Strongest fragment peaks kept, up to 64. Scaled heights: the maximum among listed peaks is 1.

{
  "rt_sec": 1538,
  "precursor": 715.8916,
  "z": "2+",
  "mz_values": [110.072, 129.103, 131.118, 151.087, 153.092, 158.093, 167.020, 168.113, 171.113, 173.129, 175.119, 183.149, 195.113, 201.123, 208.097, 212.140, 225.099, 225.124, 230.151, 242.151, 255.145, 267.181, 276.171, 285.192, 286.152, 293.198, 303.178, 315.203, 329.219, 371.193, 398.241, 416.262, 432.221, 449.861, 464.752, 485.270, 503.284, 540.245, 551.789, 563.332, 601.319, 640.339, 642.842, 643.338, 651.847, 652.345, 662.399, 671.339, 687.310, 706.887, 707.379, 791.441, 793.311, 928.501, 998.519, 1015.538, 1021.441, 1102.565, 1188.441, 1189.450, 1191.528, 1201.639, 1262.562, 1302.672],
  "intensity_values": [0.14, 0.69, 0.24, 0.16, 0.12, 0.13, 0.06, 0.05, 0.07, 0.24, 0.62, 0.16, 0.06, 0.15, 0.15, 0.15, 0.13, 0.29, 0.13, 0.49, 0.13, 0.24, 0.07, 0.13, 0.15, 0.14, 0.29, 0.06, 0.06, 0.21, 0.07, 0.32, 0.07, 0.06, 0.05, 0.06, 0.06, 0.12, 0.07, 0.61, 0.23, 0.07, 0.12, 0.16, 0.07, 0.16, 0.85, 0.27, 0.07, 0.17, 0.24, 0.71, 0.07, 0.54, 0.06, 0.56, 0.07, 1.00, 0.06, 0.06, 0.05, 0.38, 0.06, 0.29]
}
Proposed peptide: KTVSSHEVFLQR
ID confidence: very high, 99%
Other contenders: none in contention
Theoretical neutral mass: 1429.7678 Da; Precursor mass error: +0.6 ppm; Share of listed intensity explained: 65%; Source protein: Sorting nexin-5 (SNX5, Q9Y5X3); Protein positions: 138-149; Species: Homo sapiens; Neutral mass: 1429.769 Da
Identified fragments: y9 1102.57, y5 662.40, y6 791.44, y1 175.12, y4 563.33, y7 928.50, int LQ 242.15, y10 1201.64, y3 416.26, y11 1302.67, y2 303.18, int TV-CO 173.13, parent-NH3²⁺ 707.38, y10²⁺ 601.32, parent-H2O²⁺ 706.89, y11-NH3²⁺ 643.34, int TV 201.12, y2-NH3 286.15, b2-H2O 212.14, imm(H) 110.07, y1-NH3 158.09, b2 230.15, int SH 225.10, y11-H2O²⁺ 642.84, y9²⁺ 551.79, b4-H2O 398.24, y11²⁺ 651.85, b6 640.34, b5-H2O 485.27, b3 329.22, b5 503.28, y8-NH3 998.52, y7²⁺ 464.75

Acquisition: Sample from Homo sapiens. The digestion used trypsin. Peptides were fragmented with HCD.